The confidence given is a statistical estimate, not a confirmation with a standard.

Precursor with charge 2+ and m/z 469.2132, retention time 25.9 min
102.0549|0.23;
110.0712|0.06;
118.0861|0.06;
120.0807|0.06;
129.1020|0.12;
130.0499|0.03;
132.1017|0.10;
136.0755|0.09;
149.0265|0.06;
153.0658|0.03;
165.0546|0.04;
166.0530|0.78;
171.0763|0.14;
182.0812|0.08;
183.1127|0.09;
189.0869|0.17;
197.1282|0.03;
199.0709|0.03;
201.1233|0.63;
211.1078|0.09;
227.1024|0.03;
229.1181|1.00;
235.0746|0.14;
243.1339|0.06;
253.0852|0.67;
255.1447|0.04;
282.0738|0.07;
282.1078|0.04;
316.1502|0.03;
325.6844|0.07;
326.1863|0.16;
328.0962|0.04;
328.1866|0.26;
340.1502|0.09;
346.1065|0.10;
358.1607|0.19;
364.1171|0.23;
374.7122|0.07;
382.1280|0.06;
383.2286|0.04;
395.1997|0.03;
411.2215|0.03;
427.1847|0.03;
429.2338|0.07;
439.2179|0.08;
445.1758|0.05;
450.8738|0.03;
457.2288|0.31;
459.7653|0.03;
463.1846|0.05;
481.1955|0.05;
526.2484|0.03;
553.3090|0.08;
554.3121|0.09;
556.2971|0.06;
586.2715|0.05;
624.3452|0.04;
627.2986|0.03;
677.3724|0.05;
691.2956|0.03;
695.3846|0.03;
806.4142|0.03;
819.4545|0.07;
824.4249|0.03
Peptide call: VEVEVESM[Oxidation] (98%)
Mods: oxidation on M8
Chemical formula: C38H64N8O17S
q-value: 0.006
Protein match: Staphylococcal nuclease domain-containing protein 1 (SND1, Q7KZF4)
Protein positions: 594-601
Species: Homo sapiens
Stretches of unproven order: V1-E2
Assigned peaks: 166.0530 = y1+, 253.0852 = y2+, 382.1280 = y3+, 481.1955 = y4+, 229.1181 = b2+, 328.1866 = b3+, 457.2288 = b4+, 556.2971 = b5+, 189.0869 = y2-CH4SO+, 235.0746 = y2-H2O+, 364.1171 = y3-H2O+, 463.1846 = y4-H2O+, 691.2956 = y6-H2O+, 211.1078 = b2-H2O+, 439.2179 = b4-H2O+, 201.1233 = a2+, 429.2338 = a4+, 316.1502 = int VES, 340.1502 = int EVE-H2O, 358.1607 = int EVE, 102.0549 = immonium E

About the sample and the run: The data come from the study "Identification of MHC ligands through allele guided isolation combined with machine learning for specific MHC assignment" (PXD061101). Derived from Homo sapiens. The study tests how the acetonitrile concentration used to elute MHC class I ligands from C18 cartridges changes which ligands are recovered, including modified peptides and allele-specific ligands. Immunoprecipitated MHC eluates from one cell line lysate were split and eluted with 5%, 20%, 35%, 50% acetonitrile or a sequential mix. The data also support a new MHC class I ligand prediction algorithm. Recorded for this sample: strain: LP-1; material: cell line MHC class I immunopeptides; extract: 50% acetonitrile C18 elution. There was no protease digestion in this experiment. Fragment spectra were generated by HCD and measured on Q Exactive.